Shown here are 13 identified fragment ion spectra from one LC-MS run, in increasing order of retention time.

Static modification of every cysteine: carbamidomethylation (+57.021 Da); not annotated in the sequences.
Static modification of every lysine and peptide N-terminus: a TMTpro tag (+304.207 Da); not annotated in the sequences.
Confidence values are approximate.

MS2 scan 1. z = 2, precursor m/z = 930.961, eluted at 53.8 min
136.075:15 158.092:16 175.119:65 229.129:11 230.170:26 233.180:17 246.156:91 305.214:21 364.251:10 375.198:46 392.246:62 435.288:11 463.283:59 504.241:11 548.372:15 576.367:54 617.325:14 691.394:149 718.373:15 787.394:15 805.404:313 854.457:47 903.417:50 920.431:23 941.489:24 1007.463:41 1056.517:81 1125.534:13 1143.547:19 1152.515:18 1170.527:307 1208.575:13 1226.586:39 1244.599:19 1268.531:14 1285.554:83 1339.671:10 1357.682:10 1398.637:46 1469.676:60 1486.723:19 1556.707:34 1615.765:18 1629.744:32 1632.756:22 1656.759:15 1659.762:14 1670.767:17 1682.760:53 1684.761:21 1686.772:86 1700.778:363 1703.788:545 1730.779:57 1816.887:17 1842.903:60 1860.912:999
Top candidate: SAIDYSDSTLEEAR [99%]
Fragment assignments: [(136.075, "imm(Y)"), (158.092, "y1-17"), (175.119, "y1"), (229.129, "y2-17"), (246.156, "y2"), (305.214, "tag ion"), (364.251, "a1"), (375.198, "y3"), (392.246, "b1"), (435.288, "a2"), (463.283, "b2"), (504.241, "y4"), (548.372, "a3"), (576.367, "b3"), (617.325, "y5"), (691.394, "b4"), (718.373, "y6"), (787.394, "y7-18"), (805.404, "y7"), (854.457, "b5"), (920.431, "y8"), (941.489, "b6"), (1007.463, "y9"), (1056.517, "b7"), (1125.534, "b8-18"), (1143.547, "b8"), (1152.515, "y10-18"), (1170.527, "y10"), (1226.586, "b9-18"), (1244.599, "b9"), (1268.531, "y11-17"), (1285.554, "y11"), (1339.671, "b10-18"), (1357.682, "b10"), (1398.637, "y12"), (1469.676, "y13"), (1486.723, "b11"), (1615.765, "b12"), (1860.912, "parent")]

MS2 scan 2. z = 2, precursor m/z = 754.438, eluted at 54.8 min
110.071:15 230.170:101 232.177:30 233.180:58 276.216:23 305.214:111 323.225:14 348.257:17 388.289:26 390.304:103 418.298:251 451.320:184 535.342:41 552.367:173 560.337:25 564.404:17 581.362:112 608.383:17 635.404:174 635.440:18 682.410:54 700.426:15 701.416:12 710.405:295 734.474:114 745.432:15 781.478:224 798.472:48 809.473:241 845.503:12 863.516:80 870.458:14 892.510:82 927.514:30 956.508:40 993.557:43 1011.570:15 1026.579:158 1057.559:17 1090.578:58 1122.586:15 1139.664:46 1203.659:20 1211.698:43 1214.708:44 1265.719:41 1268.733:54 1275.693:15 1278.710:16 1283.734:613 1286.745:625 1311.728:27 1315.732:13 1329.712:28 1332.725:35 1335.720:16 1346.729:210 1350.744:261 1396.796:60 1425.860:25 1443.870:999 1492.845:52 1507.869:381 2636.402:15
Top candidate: LYEVM(+15.99)TK [99%]
Fragment assignments: [(305.214, "tag ion"), (390.304, "a1"), (418.298, "b1"), (451.320, "y1"), (535.342, "y2-17"), (552.367, "y2"), (581.362, "b2"), (635.404, "y3-64"), (682.410, "a3"), (710.405, "b3"), (734.474, "y4-64"), (745.432, "parent-18^2+"), (781.478, "a4"), (798.472, "y4"), (809.473, "b4"), (863.516, "y5-64"), (892.510, "b5-64"), (927.514, "y5"), (956.508, "b5"), (993.557, "b6-64"), (1026.579, "y6-64"), (1057.559, "b6"), (1090.578, "y6"), (1507.869, "parent")]

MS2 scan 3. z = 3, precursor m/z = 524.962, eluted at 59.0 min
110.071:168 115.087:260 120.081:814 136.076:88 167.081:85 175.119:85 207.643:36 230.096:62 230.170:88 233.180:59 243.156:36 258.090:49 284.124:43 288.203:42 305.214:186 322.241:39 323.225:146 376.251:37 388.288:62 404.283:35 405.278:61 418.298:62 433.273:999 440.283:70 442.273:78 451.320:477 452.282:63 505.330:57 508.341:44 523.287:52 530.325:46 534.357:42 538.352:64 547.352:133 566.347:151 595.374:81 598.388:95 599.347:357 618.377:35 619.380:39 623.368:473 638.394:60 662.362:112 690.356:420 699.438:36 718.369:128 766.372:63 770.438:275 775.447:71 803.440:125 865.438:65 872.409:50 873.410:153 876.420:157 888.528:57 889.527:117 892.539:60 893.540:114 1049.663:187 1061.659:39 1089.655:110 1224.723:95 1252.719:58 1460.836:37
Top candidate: QPCIFGDK [99%]
Fragment assignments: [(120.081, "imm(F)"), (230.096, "int(PC-28)"), (258.090, "int(PC)"), (305.214, "tag ion"), (405.278, "a1"), (433.273, "b1"), (451.320, "y1"), (530.325, "b2"), (566.347, "y2"), (623.368, "y3"), (662.362, "a3"), (690.356, "b3"), (770.438, "y4"), (775.447, "a4"), (803.440, "b4")]

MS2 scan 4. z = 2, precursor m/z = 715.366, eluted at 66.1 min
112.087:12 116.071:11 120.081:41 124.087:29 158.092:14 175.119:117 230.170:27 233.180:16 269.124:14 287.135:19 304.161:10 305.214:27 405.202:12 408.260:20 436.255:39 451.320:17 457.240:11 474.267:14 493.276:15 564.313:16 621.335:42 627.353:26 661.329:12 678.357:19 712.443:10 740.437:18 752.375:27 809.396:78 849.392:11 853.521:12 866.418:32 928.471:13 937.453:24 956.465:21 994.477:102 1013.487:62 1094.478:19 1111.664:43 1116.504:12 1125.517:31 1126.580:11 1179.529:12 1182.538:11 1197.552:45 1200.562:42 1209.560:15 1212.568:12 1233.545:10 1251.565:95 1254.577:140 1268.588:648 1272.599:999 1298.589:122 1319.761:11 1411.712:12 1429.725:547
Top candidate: MGAGMGFGLER [99%]
Fragment assignments: [(112.087, "imm(R-17)"), (120.081, "imm(F)"), (158.092, "y1-17"), (175.119, "y1"), (287.135, "y2-17"), (304.161, "y2"), (305.214, "tag ion"), (405.202, "y7^2+"), (408.260, "a1"), (436.255, "b1"), (457.240, "y4-17"), (474.267, "y4"), (493.276, "b2"), (564.313, "b3"), (621.335, "b4"), (661.329, "y6-17"), (678.357, "y6"), (752.375, "b5"), (809.396, "b6"), (849.392, "y8-17"), (866.418, "y8"), (928.471, "a7"), (937.453, "y9"), (956.465, "b7"), (994.477, "y10"), (1013.487, "b8"), (1126.580, "b9"), (1429.725, "parent")]

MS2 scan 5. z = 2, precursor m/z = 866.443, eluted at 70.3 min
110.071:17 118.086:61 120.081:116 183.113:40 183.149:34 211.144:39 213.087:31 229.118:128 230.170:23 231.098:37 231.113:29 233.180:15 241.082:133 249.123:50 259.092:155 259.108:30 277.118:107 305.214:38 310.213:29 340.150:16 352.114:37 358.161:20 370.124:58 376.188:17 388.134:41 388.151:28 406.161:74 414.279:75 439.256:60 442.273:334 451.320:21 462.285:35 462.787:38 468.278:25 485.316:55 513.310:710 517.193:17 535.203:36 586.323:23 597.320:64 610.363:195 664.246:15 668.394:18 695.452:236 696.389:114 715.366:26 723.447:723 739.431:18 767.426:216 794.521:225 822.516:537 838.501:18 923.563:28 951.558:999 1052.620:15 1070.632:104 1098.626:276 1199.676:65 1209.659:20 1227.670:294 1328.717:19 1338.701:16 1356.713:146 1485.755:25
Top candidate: HAPLVEFEEEEV [99%]
Fragment assignments: [(110.071, "imm(H)"), (118.086, "y1"), (120.081, "imm(F)"), (183.149, "int(PL-28)"), (211.144, "int(PL)"), (229.118, "y2-18"), (231.098, "int(EE-28)"), (241.082, "int(EE-18)"), (249.123, "int(EF-28)"), (259.092, "int(EE)"), (259.108, "int(EF-18)"), (277.118, "int(EF)"), (305.214, "tag ion"), (310.213, "int(PLV)"), (358.161, "y3-18"), (370.124, "int(EEE-18)"), (376.188, "int(VEF)"), (388.134, "int(EEE)"), (388.151, "int(EFE-18)"), (406.161, "int(EFE)"), (414.279, "a1"), (439.256, "int(PLVE)"), (442.273, "b1"), (485.316, "a2"), (513.310, "b2"), (535.203, "int(EFEE)"), (586.323, "int(PLVEF)"), (610.363, "b3"), (695.452, "a4"), (715.366, "int(PLVEFE)"), (723.447, "b4"), (794.521, "a5"), (822.516, "b5"), (923.563, "a6"), (951.558, "b6"), (1070.632, "a7"), (1098.626, "b7"), (1199.676, "a8"), (1209.659, "b8-18"), (1227.670, "b8"), (1328.717, "a9"), (1338.701, "b9-18"), (1356.713, "b9"), (1485.755, "b10")]

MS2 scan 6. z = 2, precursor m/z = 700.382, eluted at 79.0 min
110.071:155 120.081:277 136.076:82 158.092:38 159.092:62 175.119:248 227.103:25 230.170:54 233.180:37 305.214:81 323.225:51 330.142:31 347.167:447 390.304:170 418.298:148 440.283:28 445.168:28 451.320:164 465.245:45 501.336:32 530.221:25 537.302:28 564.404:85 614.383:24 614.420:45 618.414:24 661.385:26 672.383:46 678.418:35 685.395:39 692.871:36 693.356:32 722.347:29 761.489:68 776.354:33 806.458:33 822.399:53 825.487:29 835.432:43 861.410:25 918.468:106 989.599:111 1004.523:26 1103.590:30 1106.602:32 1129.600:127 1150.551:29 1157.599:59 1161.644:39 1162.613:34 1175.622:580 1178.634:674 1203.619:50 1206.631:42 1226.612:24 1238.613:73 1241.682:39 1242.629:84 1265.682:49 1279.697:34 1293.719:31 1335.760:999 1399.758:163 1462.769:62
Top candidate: IM(+15.99)LFIDGDR [99%]
Fragment assignments: [(120.081, "imm(F)"), (158.092, "y1-17"), (175.119, "y1"), (305.214, "tag ion"), (330.142, "y3-17"), (347.167, "y3"), (390.304, "a1"), (418.298, "b1"), (445.168, "y4-17"), (501.336, "b2-64"), (614.420, "b3-64"), (678.418, "b3"), (722.347, "y6"), (761.489, "b4-64"), (825.487, "b4"), (835.432, "y7"), (918.468, "y8-64"), (989.599, "b6-64"), (1161.644, "b8-64"), (1399.758, "parent")]

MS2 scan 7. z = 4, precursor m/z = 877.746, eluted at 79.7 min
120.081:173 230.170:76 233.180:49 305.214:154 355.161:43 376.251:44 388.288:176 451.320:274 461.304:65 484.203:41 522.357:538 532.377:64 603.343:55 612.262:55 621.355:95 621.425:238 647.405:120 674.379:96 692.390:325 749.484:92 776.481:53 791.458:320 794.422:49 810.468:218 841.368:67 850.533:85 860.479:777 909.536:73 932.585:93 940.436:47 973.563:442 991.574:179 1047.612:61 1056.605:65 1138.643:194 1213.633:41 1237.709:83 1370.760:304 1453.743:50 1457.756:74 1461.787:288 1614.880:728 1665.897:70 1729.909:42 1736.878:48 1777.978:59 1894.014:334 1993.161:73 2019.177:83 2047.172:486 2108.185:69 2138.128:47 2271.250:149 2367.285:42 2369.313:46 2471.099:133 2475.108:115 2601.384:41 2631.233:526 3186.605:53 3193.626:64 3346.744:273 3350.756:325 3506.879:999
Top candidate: ATGSAVSIFVYDVKPGAEEQTQVAK [99%]
Fragment assignments: [(120.081, "imm(F)"), (305.214, "tag ion"), (355.161, "int(PGAE)"), (376.251, "b1"), (451.320, "y1"), (484.203, "int(PGAEE)"), (522.357, "y2"), (532.377, "int(VK)"), (603.343, "b4-18"), (612.262, "int(PGAEEQ)"), (621.355, "b4"), (621.425, "y3"), (647.405, "int(DVK)"), (674.379, "b5-18"), (692.390, "b5"), (749.484, "y4"), (791.458, "b6"), (810.468, "int(YDVK)"), (850.533, "y5"), (860.479, "b7-18"), (973.563, "b8-18"), (991.574, "b8"), (1138.643, "b9"), (1237.709, "b10"), (1461.787, "y11"), (1614.880, "b13"), (1993.161, "y13"), (2019.177, "a14"), (2047.172, "b14"), (2108.185, "y14"), (2271.250, "y15")]

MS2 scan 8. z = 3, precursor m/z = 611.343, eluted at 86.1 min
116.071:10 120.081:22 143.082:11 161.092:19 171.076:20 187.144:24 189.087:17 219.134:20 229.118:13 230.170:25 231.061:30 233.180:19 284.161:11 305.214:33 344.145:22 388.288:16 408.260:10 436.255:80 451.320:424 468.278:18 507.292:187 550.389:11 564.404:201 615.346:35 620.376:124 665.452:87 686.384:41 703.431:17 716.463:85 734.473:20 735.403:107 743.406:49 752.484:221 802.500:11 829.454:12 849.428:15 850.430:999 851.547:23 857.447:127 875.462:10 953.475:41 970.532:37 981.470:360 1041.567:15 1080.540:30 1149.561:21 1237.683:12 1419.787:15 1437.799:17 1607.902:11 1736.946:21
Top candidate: MALDDMVSTLK [99%]
Fragment assignments: [(161.092, "int(ST-28)"), (171.076, "int(ST-18)"), (189.087, "int(ST)"), (229.118, "int(LD)"), (231.061, "int(DD)"), (305.214, "tag ion"), (344.145, "int(LDD)"), (408.260, "a1"), (436.255, "b1"), (451.320, "y1"), (507.292, "b2"), (564.404, "y2"), (620.376, "b3"), (665.452, "y3"), (734.473, "y4-18"), (735.403, "b4"), (752.484, "y4"), (850.430, "b5"), (851.547, "y5"), (953.475, "a6"), (981.470, "b6"), (1080.540, "b7"), (1149.561, "b8-18")]

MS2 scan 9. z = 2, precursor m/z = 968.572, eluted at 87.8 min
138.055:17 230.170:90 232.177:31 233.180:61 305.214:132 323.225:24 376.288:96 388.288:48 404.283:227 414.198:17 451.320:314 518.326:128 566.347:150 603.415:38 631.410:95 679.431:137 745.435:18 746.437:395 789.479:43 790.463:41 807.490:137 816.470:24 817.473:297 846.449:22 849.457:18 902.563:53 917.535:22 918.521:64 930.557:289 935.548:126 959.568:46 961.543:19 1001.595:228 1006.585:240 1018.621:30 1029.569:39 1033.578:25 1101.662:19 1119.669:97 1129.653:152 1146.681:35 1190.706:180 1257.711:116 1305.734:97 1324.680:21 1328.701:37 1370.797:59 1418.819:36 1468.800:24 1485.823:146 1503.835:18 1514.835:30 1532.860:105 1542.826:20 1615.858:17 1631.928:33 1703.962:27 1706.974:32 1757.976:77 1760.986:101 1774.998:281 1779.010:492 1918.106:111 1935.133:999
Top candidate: VNLDALAQQLDK [99%]
Fragment assignments: [(305.214, "tag ion"), (376.288, "a1"), (404.283, "b1"), (414.198, "int(NLDA)"), (451.320, "y1"), (518.326, "b2"), (566.347, "y2"), (603.415, "a3"), (631.410, "b3"), (679.431, "y3"), (746.437, "b4"), (789.479, "y4-18"), (790.463, "y4-17"), (807.490, "y4"), (817.473, "b5"), (902.563, "a6"), (917.535, "y5-18"), (918.521, "y5-17"), (930.557, "b6"), (935.548, "y5"), (959.568, "parent-18^2+"), (1001.595, "b7"), (1006.585, "y6"), (1101.662, "y7-18"), (1119.669, "y7"), (1129.653, "b8"), (1190.706, "y8"), (1257.711, "b9"), (1305.734, "y9"), (1370.797, "b10"), (1418.819, "y10"), (1468.800, "b11-17"), (1485.823, "b11"), (1532.860, "y11")]

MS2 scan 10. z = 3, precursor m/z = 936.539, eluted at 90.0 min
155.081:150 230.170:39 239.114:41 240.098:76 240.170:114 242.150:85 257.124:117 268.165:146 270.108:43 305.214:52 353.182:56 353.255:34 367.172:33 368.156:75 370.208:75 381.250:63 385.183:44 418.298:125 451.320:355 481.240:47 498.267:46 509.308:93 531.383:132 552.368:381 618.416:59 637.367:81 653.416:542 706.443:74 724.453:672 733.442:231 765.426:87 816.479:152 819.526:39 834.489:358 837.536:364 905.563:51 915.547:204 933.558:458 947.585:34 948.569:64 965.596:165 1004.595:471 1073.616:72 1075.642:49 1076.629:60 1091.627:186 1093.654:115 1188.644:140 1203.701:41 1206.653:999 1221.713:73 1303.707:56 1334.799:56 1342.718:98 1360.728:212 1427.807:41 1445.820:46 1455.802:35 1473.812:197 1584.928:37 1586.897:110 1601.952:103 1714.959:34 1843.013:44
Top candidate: LLSDTVASDPGILQQQLATTK [99%]
Fragment assignments: [(155.081, "int(PG)"), (242.150, "int(LQ)"), (257.124, "int(QQ)"), (268.165, "int(PGI)"), (270.108, "int(DPG)"), (305.214, "tag ion"), (370.208, "int(LQQ)"), (381.250, "int(PGIL)"), (385.183, "int(QQQ)"), (418.298, "b1"), (451.320, "y1"), (498.267, "int(LQQQ)"), (509.308, "int(PGILQ)"), (531.383, "b2"), (552.368, "y2"), (618.416, "b3"), (637.367, "int(PGILQQ)"), (653.416, "y3"), (706.443, "y4-18"), (724.453, "y4"), (733.442, "b4"), (816.479, "b5-18"), (819.526, "y5-18"), (834.489, "b5"), (837.536, "y5"), (905.563, "a6"), (915.547, "b6-18"), (933.558, "b6"), (947.585, "y6-18"), (948.569, "y6-17"), (965.596, "y6"), (1004.595, "b7"), (1073.616, "b8-18"), (1075.642, "y7-18"), (1076.629, "y7-17"), (1091.627, "b8"), (1093.654, "y7"), (1188.644, "b9-18"), (1203.701, "y8-18"), (1206.653, "b9"), (1221.713, "y8"), (1303.707, "b10"), (1334.799, "y9"), (1342.718, "b11-18"), (1360.728, "b11"), (1445.820, "a12"), (1455.802, "b12-18"), (1473.812, "b12"), (1584.928, "y12-17"), (1586.897, "b13"), (1601.952, "y12"), (1714.959, "b14"), (1843.013, "b15")]

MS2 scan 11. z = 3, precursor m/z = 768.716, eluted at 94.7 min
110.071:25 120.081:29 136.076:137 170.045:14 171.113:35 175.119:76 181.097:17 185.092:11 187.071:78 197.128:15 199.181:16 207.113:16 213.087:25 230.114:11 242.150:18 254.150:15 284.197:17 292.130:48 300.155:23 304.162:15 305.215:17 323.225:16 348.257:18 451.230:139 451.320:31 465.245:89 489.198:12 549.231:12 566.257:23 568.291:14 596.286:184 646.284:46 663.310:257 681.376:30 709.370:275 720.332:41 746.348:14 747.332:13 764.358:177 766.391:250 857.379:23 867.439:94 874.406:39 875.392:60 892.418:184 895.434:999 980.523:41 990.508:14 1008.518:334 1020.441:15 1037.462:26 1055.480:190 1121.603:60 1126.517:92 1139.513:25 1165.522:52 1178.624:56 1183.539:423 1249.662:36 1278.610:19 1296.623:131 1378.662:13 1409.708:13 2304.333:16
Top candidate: CMLGEILGAYQTPDFER [99%]
Fragment assignments: [(120.081, "imm(F)"), (136.076, "imm(Y)"), (171.113, "int(LG)"), (175.119, "y1"), (185.092, "int(PD-28)"), (187.071, "int(GE)"), (213.087, "int(PD)"), (230.114, "int(QT)"), (242.150, "int(LGA)"), (284.197, "int(ILG)"), (292.130, "int(YQ)"), (300.155, "int(LGE)"), (304.162, "y2"), (305.215, "tag ion"), (451.230, "y3"), (465.245, "b1"), (489.198, "int(PDFE)"), (549.231, "y4-17"), (566.257, "y4"), (568.291, "a2"), (596.286, "b2"), (646.284, "y5-17"), (663.310, "y5"), (681.376, "a3"), (709.370, "b3"), (746.348, "y6-18"), (747.332, "y6-17"), (764.358, "y6"), (766.391, "b4"), (867.439, "a5"), (874.406, "y7-18"), (875.392, "y7-17"), (892.418, "y7"), (895.434, "b5"), (980.523, "a6"), (990.508, "b6-18"), (1008.518, "b6"), (1037.462, "y8-18"), (1055.480, "y8"), (1121.603, "b7"), (1126.517, "y9"), (1165.522, "y10-18"), (1178.624, "b8"), (1183.539, "y10"), (1249.662, "b9"), (1278.610, "y11-18"), (1296.623, "y11"), (1409.708, "y12")]

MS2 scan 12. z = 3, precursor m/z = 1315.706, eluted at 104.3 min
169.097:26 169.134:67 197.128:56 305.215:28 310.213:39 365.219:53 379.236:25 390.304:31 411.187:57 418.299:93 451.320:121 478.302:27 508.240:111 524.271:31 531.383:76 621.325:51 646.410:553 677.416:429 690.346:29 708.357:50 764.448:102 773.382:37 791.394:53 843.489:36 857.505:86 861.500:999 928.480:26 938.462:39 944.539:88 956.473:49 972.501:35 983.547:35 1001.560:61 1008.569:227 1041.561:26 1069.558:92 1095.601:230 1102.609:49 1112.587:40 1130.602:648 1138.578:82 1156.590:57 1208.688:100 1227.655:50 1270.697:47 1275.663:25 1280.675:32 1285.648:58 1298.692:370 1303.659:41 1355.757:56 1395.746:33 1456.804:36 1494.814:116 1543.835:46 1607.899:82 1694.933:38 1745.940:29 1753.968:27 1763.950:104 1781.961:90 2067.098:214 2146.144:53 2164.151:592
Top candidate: ILDPNSGEPAPVLSSPPPTDLSTFLSFPSPEK [99%]
Fragment assignments: [(169.097, "int(PA)"), (169.134, "int(PV-28)"), (197.128, "int(PV)"), (305.215, "tag ion"), (310.213, "int(PVL)"), (365.219, "int(PAPV)"), (390.304, "a1"), (411.187, "int(PPTD)"), (418.299, "b1"), (451.320, "y1"), (478.302, "int(PAPVL)"), (508.240, "int(PPPTD)"), (524.271, "int(PPTDL)"), (531.383, "b2"), (621.325, "int(PPPTDL)"), (646.410, "b3"), (677.416, "y3"), (764.448, "y4"), (843.489, "y5-18"), (857.505, "b5"), (861.500, "y5"), (928.480, "y14-17^2+"), (944.539, "b6"), (983.547, "b7-18"), (1001.560, "b7"), (1008.569, "y6"), (1095.601, "y7"), (1102.609, "a8"), (1112.587, "b8-18"), (1130.602, "b8"), (1208.688, "y8"), (1227.655, "b9"), (1270.697, "a10"), (1280.675, "b10-18"), (1298.692, "b10"), (1355.757, "y9"), (1395.746, "b11"), (1456.804, "y10"), (1494.814, "b12"), (1543.835, "y11"), (1607.899, "b13"), (1694.933, "b14"), (1753.968, "a15"), (1763.950, "b15-18"), (1781.961, "b15"), (2067.098, "y16"), (2146.144, "y17-18"), (2164.151, "y17")]

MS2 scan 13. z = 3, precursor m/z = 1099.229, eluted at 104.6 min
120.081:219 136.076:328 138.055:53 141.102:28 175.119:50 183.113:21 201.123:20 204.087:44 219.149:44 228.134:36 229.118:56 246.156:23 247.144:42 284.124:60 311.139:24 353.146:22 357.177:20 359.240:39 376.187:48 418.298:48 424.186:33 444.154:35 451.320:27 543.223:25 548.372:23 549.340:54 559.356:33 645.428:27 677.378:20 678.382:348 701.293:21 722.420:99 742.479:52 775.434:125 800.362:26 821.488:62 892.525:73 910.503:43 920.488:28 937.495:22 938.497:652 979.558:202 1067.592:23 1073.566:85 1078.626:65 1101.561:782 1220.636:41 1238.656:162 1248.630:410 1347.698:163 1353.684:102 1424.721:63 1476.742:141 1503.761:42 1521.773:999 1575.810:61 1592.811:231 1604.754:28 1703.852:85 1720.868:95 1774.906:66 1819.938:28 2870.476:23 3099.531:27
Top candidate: LMEPYYFVEVQAPADCVSAVYTVLAR [99%]
Fragment assignments: [(120.081, "imm(F)"), (136.076, "imm(Y)"), (175.119, "y1"), (183.113, "int(TV-18)"), (201.123, "int(TV)"), (219.149, "int(FV-28)"), (228.134, "int(VQ)"), (229.118, "int(VE)"), (246.156, "y2"), (247.144, "int(FV)"), (284.124, "int(PAD)"), (311.139, "int(YF)"), (357.177, "int(EVQ)"), (359.240, "y3"), (376.187, "int(FVE)"), (418.298, "b1"), (424.186, "int(PYY)"), (444.154, "int(PADC)"), (543.223, "int(PADCV)"), (549.340, "b2"), (559.356, "y5"), (678.382, "b3"), (722.420, "y6"), (775.434, "b4"), (821.488, "y7"), (892.525, "y8"), (910.503, "a5"), (920.488, "b5-18"), (938.497, "b5"), (979.558, "y9"), (1073.566, "a6"), (1078.626, "y10"), (1101.561, "b6"), (1220.636, "y11-18"), (1238.656, "y11"), (1248.630, "b7"), (1347.698, "b8"), (1353.684, "y12"), (1424.721, "y13"), (1476.742, "b9"), (1503.761, "y14-18"), (1521.773, "y14"), (1575.810, "b10"), (1592.811, "y15"), (1720.868, "y16"), (1774.906, "b12"), (1819.938, "y17")]

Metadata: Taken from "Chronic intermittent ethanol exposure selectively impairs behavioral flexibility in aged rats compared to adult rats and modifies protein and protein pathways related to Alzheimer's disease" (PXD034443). Sampled organism(s): Rattus norvegicus. The sample: material: hippocampus; time: aged (70 weeks old at start); tmt mix: ethanol gavage and water gavage rats; fraction: 8. Enzyme: trypsin. Data were collected on Q Exactive HF.